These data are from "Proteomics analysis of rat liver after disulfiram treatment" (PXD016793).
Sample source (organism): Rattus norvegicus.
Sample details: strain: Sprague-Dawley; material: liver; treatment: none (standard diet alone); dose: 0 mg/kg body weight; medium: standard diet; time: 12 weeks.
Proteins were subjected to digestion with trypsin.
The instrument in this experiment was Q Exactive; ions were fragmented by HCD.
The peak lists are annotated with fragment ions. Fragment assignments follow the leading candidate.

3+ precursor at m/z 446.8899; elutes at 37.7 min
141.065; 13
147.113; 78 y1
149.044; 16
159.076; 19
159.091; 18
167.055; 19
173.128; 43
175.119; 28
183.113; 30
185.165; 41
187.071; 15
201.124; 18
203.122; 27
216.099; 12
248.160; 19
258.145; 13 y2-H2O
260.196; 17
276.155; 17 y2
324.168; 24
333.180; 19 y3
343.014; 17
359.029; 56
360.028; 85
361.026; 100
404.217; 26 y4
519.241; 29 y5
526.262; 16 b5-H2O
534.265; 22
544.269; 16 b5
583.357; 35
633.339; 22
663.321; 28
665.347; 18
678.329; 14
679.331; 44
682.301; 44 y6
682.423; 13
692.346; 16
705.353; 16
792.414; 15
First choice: KDAQTLYDAGEK
Assignment confidence: 99%
Monoisotopic mass: 1337.6463 Da
Taxon: Rattus norvegicus
Observed mass: 1337.648 Da